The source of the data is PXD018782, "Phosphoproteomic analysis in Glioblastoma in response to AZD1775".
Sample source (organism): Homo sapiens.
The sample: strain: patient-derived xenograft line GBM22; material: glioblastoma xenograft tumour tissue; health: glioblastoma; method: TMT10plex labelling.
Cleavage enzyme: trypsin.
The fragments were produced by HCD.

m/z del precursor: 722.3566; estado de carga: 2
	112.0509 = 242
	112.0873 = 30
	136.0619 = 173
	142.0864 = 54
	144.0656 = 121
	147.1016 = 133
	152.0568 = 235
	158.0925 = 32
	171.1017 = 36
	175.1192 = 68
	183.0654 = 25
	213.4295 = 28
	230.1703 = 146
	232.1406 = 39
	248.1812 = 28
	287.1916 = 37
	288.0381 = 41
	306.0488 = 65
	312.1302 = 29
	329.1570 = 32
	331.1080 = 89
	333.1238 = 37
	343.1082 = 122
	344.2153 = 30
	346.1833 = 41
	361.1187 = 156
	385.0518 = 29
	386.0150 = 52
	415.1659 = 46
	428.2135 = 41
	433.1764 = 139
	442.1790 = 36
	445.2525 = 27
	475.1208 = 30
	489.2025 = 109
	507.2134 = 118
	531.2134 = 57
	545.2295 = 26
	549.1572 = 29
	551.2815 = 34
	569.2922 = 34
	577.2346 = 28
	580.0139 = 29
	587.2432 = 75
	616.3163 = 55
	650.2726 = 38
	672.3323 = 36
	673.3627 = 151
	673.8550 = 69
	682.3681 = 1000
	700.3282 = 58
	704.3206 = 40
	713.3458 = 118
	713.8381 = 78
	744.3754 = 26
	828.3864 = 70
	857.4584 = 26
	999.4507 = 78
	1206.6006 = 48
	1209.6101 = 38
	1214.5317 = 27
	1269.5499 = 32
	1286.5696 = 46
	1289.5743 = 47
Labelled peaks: y1 +R at 175.1192, y2 +G at 232.1406, y3 +N at 346.1833, y4 +V at 445.2525, y6 +GN at 616.3163, y7 +Q at 744.3754, y8 +L at 857.4584, b1 +[+229.1629]-G at 287.1916, b2 +G at 344.2153, b3 +Y[+79.9663] at 587.2432, b4 +L at 700.3282, b5 +Q at 828.3864, b7 +GN at 999.4507, y1-NH3 at 158.0925, y3-NH3 at 329.1570, a4 at 672.3323, precursor-H3PO4 2+ at 673.3627, precursor-H2O 2+ at 713.3458, precursor-NH3 2+ at 713.8381, R-NH3 immonium at 112.0873, whole tag at 230.1703
Best hit: [+229.1629]-GGY[+79.9663]LQGNVNGR, very high, 99%
Molecular formula: C55[13C]4H96N18[15N]O21P
Backbone bonds with an ion: 9 of 10
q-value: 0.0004
Species: Homo sapiens
Measured neutral mass: 1442.699 Da
Residues the ladder does not order: G6-N7